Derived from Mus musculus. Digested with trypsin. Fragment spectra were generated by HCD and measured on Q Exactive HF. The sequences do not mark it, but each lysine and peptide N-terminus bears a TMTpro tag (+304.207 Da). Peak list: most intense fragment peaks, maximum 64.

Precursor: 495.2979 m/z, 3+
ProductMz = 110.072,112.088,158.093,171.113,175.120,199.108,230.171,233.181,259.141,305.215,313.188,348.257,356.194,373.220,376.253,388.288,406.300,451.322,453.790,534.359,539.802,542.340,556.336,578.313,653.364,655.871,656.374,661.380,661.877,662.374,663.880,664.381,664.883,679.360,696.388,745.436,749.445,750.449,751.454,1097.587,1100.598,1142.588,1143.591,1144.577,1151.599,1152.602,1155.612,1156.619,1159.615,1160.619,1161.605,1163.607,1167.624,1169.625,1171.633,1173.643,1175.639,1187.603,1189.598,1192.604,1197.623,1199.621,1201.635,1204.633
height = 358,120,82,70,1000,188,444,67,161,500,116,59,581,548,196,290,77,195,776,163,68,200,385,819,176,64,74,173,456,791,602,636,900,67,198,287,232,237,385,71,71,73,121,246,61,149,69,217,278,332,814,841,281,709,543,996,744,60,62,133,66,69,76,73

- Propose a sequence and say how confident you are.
  1. ASDTKPTR (95%)

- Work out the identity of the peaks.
  175.120 (y(1)+), 373.220 (y(3)+), 453.790 (y(5)++), 376.253 (b(1)+), 578.313 (b(3)+), 679.360 (b(4)+), 556.336 (b(5)++), 158.093 (y(1)-NH3+), 259.141 (y(2)-NH3+), 356.194 (y(3)-NH3+), 348.257 (a(1)+), 112.088 (imm(R-NH3)), 305.215 (tag ion)